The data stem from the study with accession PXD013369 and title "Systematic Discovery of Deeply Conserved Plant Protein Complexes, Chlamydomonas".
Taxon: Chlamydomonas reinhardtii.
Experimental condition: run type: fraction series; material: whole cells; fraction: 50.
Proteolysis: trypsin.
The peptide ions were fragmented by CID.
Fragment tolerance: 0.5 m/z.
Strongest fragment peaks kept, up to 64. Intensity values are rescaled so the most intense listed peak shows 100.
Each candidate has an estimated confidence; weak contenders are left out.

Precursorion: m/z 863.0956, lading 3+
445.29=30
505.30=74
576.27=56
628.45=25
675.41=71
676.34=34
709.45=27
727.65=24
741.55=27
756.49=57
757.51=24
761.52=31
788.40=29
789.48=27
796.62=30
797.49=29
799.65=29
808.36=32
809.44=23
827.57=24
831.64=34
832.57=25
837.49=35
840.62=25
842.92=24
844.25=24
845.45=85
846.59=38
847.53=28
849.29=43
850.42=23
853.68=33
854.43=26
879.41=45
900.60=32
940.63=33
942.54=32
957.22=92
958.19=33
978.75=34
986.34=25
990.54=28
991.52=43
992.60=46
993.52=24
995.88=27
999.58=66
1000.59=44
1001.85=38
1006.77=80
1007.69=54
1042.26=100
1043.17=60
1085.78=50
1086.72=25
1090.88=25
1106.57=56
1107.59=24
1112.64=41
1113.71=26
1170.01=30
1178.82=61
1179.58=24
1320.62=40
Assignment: VLGVSC[+57.0215]GSSHSIALLDC[+57.0215]GVVASWGR
Estimated confidence: confident
PTMs: carbamidomethylation on C6 and carbamidomethylation on C17 | Chemical formula: C110H179N33O35S2 | Monoisotopic mass: 2586.2683 Da | Precursor error: -1.3 ppm | Matched intensity: 35% | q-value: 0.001 | Taxon: Chlamydomonas reinhardtii | Neutral mass: 2586.265 Da
Peak labels:
445.29=30 "?"
505.30=74 "y4"
576.27=56 "y5"
628.45=25 "b13++"
675.41=71 "y6"
676.34=34 "y6 isotope"
709.45=27 "?"
727.65=24 "?"
741.55=27 "b15++"
756.49=57 "?"
757.51=24 "?"
761.52=31 "?"
788.40=29 "?"
789.48=27 "?"
796.62=30 "?"
797.49=29 "?"
799.65=29 "?"
808.36=32 "?"
809.44=23 "?"
827.57=24 "?"
831.64=34 "?"
832.57=25 "?"
837.49=35 "?"
840.62=25 "?"
842.92=24 "?"
844.25=24 "?"
845.45=85 "?"
846.59=38 "?"
847.53=28 "?"
849.29=43 "?"
850.42=23 "?"
853.68=33 "?"
854.43=26 "?"
879.41=45 "b17++"
900.60=32 "?"
940.63=33 "?"
942.54=32 "?"
957.22=92 "b19++"
958.19=33 "?"
978.75=34 "?"
986.34=25 "y19++"
990.54=28 "?"
991.52=43 "y9"
992.60=46 "?"
993.52=24 "?"
995.88=27 "?"
999.58=66 "?"
1000.59=44 "?"
1001.85=38 "?"
1006.77=80 "b20++"
1007.69=54 "?"
1042.26=100 "b21++"
1043.17=60 "?"
1085.78=50 "b22++"
1086.72=25 "?"
1090.88=25 "?"
1106.57=56 "y10"
1107.59=24 "y10 isotope"
1112.64=41 "?"
1113.71=26 "?"
1170.01=30 "?"
1178.82=61 "b23++"
1179.58=24 "?"
1320.62=40 "?"